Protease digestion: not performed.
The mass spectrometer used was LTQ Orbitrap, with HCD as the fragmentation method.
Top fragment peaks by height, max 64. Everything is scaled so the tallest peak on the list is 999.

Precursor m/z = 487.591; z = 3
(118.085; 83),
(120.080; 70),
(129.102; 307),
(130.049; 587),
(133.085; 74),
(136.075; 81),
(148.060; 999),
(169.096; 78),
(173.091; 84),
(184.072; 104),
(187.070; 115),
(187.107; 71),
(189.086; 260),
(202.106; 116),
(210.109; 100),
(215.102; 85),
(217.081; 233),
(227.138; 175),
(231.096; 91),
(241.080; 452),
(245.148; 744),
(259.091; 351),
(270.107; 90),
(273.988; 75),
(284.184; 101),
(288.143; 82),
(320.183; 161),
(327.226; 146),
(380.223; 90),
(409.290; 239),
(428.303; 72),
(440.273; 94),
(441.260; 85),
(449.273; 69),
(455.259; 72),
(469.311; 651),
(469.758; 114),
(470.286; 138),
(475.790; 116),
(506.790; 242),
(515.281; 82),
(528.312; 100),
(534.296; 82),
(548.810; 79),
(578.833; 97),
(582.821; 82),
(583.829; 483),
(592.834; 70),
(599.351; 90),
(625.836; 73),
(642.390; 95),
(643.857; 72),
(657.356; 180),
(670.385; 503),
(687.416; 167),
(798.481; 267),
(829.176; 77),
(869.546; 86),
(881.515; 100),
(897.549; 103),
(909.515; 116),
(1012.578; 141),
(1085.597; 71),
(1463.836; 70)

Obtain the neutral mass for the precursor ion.
1459.751 Da, calculated as (m/z − 1.00728) × 3.

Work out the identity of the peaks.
[(148.060, "y1+"), (130.049, "y1-H2O+"), (670.385, "b6+"), (583.829, "b11-H2O++"), (259.091, "y2-H2O+"), (798.481, "b7+"), (189.086, "a2+"), (506.790, "b9++"), (217.081, "b2+"), (657.356, "b12++"), (1012.578, "b9+"), (187.070, "int DA"), (897.549, "b8+"), (642.390, "a6+"), (440.273, "b8-H2O++"), (231.096, "int TE"), (599.351, "b5+"), (869.546, "a8+"), (215.102, "int VD"), (173.091, "int AT"), (187.107, "int VD-CO"), (592.834, "b11++"), (449.273, "b8++")]

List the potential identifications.
SEIRLAKVDATEE 99%

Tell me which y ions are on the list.
y1.

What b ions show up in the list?
b2, b5, b6, b7, b8, b9, b11 and b12.

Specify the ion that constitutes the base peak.
That peak, m/z 148.060, is y1+: the last residue (E), charge 1+.

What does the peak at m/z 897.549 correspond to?
Identity of m/z 897.549: b8+ - the first 8 residues (SEIRLAKV), charge 1+.